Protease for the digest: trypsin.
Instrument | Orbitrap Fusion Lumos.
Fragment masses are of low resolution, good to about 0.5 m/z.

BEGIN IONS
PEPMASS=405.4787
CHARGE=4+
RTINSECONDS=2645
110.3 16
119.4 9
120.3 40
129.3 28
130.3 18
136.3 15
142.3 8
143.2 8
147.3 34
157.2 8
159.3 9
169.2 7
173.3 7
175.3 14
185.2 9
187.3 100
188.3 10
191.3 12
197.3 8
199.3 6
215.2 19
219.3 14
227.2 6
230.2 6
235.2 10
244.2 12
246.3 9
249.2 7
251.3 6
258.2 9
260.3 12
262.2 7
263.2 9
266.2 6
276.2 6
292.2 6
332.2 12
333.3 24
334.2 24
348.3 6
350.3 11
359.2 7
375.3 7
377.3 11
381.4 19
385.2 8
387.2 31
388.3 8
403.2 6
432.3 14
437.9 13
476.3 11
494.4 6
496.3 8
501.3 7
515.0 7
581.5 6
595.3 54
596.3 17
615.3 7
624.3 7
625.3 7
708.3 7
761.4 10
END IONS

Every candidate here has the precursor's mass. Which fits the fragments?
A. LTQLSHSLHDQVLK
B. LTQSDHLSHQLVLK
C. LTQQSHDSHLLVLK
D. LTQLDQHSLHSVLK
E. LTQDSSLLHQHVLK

E.

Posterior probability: 0.99
Peak identities: y1 +K 147.3, y2 +L 260.3, y4 +HV 496.3, y6 +HQ 761.4, y6^2+ 381.4, y7^2+ +L 437.9, y8^2+ +L 494.4, y10^2+ +SS 581.5, b2 +LT 215.2, y1-H2O 129.3, b2-H2O 197.3, b6-NH3 615.3, a2 187.3, imm(H) 110.3